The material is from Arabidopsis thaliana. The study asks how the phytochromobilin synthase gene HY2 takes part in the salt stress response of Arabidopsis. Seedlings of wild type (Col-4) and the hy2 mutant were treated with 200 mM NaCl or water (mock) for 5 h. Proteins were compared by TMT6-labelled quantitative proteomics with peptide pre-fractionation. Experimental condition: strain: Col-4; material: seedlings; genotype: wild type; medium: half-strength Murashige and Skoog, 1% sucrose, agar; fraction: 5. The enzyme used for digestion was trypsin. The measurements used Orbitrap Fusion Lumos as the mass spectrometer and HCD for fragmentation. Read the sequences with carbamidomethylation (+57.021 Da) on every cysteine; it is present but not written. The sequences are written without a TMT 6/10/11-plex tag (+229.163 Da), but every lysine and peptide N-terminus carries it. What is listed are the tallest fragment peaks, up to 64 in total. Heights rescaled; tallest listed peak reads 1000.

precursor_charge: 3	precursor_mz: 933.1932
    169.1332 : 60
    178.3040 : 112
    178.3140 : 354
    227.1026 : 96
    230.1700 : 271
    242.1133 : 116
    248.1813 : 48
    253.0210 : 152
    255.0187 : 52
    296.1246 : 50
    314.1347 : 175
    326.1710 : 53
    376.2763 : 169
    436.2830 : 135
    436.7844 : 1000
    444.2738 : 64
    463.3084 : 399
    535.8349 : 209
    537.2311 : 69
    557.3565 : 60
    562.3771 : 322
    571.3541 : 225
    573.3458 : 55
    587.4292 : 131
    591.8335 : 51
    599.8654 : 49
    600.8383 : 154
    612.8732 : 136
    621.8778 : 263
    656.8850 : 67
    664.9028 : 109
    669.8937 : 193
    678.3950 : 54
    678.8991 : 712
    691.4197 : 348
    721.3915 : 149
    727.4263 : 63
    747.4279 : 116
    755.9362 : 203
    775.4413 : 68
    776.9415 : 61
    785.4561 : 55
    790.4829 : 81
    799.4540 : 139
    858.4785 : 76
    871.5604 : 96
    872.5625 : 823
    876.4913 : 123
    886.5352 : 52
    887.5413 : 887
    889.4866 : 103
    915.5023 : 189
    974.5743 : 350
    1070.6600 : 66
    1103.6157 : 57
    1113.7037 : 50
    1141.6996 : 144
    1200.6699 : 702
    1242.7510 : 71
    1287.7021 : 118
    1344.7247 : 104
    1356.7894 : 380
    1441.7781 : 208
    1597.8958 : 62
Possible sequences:
#1 KLGDPTATNPGSPESPVEVSK 99%
PTMs: only the fixed ones | Calculated monoisotopic mass: 2796.5478 Da | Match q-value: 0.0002 | Precursor neutral mass: 2796.558 Da | Residues whose order the peaks leave open: L2-D4, P5-T6
Ion assignments:
436.7844,b4(2+)
887.5413,y6
872.5625,b4
678.8991,b9(2+)
1200.6699,y9
463.3084,y2
1356.7894,b9
974.5743,y7
691.4197,y4
562.3771,y3
230.1700,whole tag
621.8778,b8(2+)
571.3541,b7(2+)
535.8349,b6(2+)
1441.7781,y12
755.9362,b11(2+)
669.8937,b9-H2O(2+)
314.1347,internal DPT
376.2763,y1
600.8383,y9(2+)
721.3915,y12(2+)
1141.6996,b7
799.4540,b12(2+)
612.8732,b8-H2O(2+)
587.4292,b1
1287.7021,y10
242.1133,internal PGS
747.4279,b11-NH3(2+)
1344.7247,y11
227.1026,internal PE
790.4829,y5
1242.7510,b8
1070.6600,b6
444.2738,y6(2+)
727.4263,b10(2+)
1597.8958,b12
1103.6157,y8
326.1710,internal PVE
591.8335,y9-H2O(2+)
1113.7037,a7
296.1246,internal DPT-H2O